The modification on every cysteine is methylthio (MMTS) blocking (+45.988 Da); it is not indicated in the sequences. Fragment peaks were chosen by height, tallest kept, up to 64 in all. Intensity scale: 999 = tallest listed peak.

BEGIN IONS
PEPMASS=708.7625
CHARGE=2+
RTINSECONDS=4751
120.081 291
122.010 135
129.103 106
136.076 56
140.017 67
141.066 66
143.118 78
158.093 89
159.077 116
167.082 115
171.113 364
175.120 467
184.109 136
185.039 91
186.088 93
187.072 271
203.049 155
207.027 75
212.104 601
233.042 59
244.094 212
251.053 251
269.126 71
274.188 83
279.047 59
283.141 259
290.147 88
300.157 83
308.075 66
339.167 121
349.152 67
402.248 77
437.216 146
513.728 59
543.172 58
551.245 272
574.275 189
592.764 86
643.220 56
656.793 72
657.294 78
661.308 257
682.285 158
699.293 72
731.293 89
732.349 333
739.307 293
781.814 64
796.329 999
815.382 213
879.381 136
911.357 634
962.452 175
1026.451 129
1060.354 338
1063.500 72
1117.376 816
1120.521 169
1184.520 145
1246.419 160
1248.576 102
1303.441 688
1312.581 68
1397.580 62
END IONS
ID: IGEGCDGGMCQVR - 99%
Mods: only the fixed ones
Formula: C52H89N17O19S5
Precursor error: -1.4 ppm
Matched intensity: 53%
Backbone bonds with an ion: 12 of 12
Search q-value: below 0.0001
Precursor neutral mass: 1415.510 Da
Residues the ladder does not order: none
Ion assignments:
796.33,y7
1117.38,y10
1303.44,y12
911.36,y8
175.12,y1
171.11,b2
1060.35,y9
739.31,y6
551.25,y4
187.07,int. GE
244.09,int. GEG
1246.42,y11
682.29,y5
339.17,b4-H2O
159.08,int. GE-CO
158.09,y1-NH3
274.19,y2
300.16,b3
143.12,a2
402.25,y3
207.03,int. GC
643.22,y12-H2O++

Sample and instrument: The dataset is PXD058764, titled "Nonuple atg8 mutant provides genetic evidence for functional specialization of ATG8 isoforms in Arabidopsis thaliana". This one is from Arabidopsis thaliana. Conditions of this sample: strain: Col-0; material: seedlings, 7-day-old; extract: streptavidin pull-down of biotinylated proteins, on-bead trypsin digest. Protease for the digest: trypsin. Note that the data were acquired on Orbitrap Exploris 480 with HCD fragmentation.